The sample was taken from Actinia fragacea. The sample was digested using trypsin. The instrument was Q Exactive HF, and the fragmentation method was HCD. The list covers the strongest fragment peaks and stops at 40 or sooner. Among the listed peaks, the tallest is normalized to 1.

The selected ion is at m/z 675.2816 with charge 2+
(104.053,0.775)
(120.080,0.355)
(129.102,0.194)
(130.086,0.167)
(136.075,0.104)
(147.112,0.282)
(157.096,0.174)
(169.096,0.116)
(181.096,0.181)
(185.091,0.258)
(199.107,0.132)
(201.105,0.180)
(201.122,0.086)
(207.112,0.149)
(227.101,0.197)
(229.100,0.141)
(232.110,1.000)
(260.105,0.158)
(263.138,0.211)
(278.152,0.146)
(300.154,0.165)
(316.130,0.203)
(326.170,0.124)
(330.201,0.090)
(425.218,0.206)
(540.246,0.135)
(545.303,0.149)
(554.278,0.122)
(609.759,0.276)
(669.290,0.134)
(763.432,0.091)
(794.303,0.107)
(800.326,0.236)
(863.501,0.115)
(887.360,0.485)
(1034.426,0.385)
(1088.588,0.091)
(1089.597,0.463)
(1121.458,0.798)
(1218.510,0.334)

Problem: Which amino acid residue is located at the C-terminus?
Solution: Lysine [K].

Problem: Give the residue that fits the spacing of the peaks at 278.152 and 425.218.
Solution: Peak-to-peak difference 147.066; matches phenylalanine (F), residue mass 147.068.

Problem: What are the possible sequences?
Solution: MPSFSMEDFMK, probability 0.99

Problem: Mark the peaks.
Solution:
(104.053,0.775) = Imm-M
(120.080,0.355) = Imm-F
(129.102,0.194) = y_1-H2O
(130.086,0.167) = y_1-NH3
(136.075,0.104) = unknown
(147.112,0.282) = y_1
(157.096,0.174) = int(PS-CO)
(169.096,0.116) = unknown
(181.096,0.181) = unknown
(185.091,0.258) = int(PS)
(199.107,0.132) = unknown
(201.105,0.180) = a_2
(201.122,0.086) = unknown
(207.112,0.149) = unknown
(227.101,0.197) = unknown
(229.100,0.141) = b_2
(232.110,1.000) = unknown
(260.105,0.158) = unknown
(263.138,0.211) = unknown
(278.152,0.146) = y_2
(300.154,0.165) = unknown
(316.130,0.203) = b_3
(326.170,0.124) = unknown
(330.201,0.090) = unknown
(425.218,0.206) = y_3
(540.246,0.135) = y_4
(545.303,0.149) = unknown
(554.278,0.122) = unknown
(609.759,0.276) = y_10++
(669.290,0.134) = y_5
(763.432,0.091) = unknown
(794.303,0.107) = unknown
(800.326,0.236) = y_6
(863.501,0.115) = unknown
(887.360,0.485) = y_7
(1034.426,0.385) = y_8
(1088.588,0.091) = unknown
(1089.597,0.463) = unknown
(1121.458,0.798) = y_9
(1218.510,0.334) = y_10

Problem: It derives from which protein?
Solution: ADP-ribosylation factor-like protein 2-binding protein (LOC116289507, A0A6P8H9U3, Actinia tenebrosa), residues 89 to 99.

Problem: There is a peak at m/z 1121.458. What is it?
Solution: m/z 1121.458 = y_9; the last 9 residues (SFSMEDFMK), charge 1+.